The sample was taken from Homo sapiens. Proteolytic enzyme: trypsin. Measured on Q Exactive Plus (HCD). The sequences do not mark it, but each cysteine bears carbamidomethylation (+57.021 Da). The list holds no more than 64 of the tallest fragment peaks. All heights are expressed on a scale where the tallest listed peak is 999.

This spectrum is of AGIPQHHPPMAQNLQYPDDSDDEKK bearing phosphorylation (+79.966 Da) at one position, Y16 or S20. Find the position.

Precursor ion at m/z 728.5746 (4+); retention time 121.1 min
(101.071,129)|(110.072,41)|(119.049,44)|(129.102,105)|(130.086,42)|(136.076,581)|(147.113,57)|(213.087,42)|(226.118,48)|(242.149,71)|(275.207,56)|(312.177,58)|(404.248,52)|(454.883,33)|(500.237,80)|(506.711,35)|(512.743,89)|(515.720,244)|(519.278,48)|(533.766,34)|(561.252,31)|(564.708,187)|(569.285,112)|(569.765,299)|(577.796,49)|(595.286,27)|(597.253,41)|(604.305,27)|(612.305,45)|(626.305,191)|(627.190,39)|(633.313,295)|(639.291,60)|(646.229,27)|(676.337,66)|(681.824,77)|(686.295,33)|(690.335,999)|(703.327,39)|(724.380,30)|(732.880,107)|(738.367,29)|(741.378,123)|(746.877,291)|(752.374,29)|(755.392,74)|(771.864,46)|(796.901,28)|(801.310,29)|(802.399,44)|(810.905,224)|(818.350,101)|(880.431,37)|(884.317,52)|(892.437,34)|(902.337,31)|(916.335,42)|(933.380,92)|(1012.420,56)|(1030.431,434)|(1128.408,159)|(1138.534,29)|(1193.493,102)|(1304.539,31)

Modification site S20, peptide AGIPQHHPPMAQNLQYPDDS[Phospho]DDEKK. S20 fits y9^2 at 564.708, y7 at 916.335 and y9 at 1128.408; the alternative, Y16, fails to.

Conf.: almost certain
Peak labels: 101.071 -> a2, 110.072 -> immonium H, 129.102 -> y1-H2O, 130.086 -> y1-NH3, 136.076 -> immonium Y, 147.113 -> y1, 213.087 -> internal-PD, 226.118 -> internal-PQ, 242.149 -> b3, 275.207 -> y2, 404.248 -> y3, 500.237 -> internal-PQHH, 515.720 -> y9-H3PO4^2, 519.278 -> y4, 533.766 -> b10^2, 564.708 -> y9^2, 569.285 -> b11^2, 597.253 -> y10-H3PO4^2, 633.313 -> b12^2, 639.291 -> internal-PPMAQN, 681.824 -> b13-NH3^2, 690.335 -> b13^2, 703.327 -> y6-H3PO4, 738.367 -> b14-NH3^2, 741.378 -> b7, 746.877 -> b14^2, 801.310 -> y6, 802.399 -> b15-NH3^2, 810.905 -> b15^2, 818.350 -> y7-H3PO4, 892.437 -> b16^2, 916.335 -> y7, 933.380 -> y8-H3PO4, 1030.431 -> y9-H3PO4, 1128.408 -> y9, 1193.493 -> y10-H3PO4